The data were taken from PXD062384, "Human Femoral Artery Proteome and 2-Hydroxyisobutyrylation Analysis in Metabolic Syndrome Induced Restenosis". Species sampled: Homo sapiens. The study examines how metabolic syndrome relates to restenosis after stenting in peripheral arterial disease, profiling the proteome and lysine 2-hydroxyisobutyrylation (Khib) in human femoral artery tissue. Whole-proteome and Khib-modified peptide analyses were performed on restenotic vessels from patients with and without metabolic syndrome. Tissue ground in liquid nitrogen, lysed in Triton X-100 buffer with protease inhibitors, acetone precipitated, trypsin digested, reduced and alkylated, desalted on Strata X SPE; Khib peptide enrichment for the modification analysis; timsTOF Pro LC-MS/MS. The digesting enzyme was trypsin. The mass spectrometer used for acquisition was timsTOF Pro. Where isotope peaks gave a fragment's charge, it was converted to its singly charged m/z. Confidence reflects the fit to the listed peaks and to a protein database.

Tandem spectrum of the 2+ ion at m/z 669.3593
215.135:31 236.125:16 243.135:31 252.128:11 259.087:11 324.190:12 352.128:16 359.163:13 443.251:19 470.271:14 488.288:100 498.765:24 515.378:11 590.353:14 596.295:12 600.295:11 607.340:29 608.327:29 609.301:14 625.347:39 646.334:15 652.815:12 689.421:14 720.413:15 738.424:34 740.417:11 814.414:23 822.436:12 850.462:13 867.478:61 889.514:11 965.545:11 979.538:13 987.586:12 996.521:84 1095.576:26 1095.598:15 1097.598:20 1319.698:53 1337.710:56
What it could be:
1. ELVEELHPLMK 0.99
Modifications: none
Elemental formula: C60H100N14O18S
Mass error: -1.5 ppm
Bonds covered: 6 of 10
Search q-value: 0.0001
Source protein: Protein furry homolog (FRY, Q5TBA9)
Location: 1000-1010
Observed mass: 1336.704 Da
Labelled peaks:
ion	m/z
y4+	488.288
y5+	625.347
y6+	738.424
y7+	867.478
y8+	996.521
y8++	498.765
y9+	1095.576
b2+	243.135
b5+	600.295
y5-NH3+	608.327
y7-NH3+	850.462
b3-H2O+	324.190
a2+	215.135
parent+	1337.710